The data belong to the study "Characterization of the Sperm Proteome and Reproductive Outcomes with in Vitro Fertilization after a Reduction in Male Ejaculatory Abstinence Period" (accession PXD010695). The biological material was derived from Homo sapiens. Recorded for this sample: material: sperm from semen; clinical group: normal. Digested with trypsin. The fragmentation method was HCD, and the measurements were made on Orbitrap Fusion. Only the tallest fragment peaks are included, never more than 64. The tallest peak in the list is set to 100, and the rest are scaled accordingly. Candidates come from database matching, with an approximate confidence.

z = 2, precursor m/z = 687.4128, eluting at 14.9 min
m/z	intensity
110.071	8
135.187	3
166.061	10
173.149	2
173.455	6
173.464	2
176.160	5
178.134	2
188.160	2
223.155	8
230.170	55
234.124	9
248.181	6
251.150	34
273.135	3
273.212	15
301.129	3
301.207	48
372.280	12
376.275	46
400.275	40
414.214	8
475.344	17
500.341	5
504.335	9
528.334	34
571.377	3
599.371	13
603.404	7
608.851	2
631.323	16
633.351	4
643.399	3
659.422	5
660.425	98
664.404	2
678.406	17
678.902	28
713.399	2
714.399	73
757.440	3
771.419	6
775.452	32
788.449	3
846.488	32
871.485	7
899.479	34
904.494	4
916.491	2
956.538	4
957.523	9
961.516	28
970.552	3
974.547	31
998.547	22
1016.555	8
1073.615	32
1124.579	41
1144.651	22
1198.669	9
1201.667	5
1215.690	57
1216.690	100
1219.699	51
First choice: (tmt)-AVQADGQVK(tmt)
Assignment confidence: confident
Mods: a TMT 6/10/11-plex tag on the N-terminus and a TMT 6/10/11-plex tag on K9
Formula: C54[13C]8H106N14[15N]2O18
Calculated mass: 1372.8080 Da
Intensity explained: 60%
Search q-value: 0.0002
Precursor neutral mass: 1372.811 Da
Residues whose order the peaks leave open: none
Fragment annotation: 230.170 whole tag, 273.212 a1, 301.207 b1, 372.280 a2, 376.275 y1, 400.275 b2, 475.344 y2, 500.341 a3, 528.334 b3, 571.377 a4, 599.371 b4, 603.404 y3, 643.399 y4-NH3, 660.425 y4, 678.406 precursor-H2O^2, 678.902 precursor-NH3^2, 714.399 b5, 757.440 y5-H2O, 771.419 b6, 775.452 y5, 846.488 y6, 871.485 a7, 899.479 b7, 956.538 y7-H2O, 957.523 y7-NH3, 970.552 a8, 974.547 y7, 998.547 b8, 1073.615 y8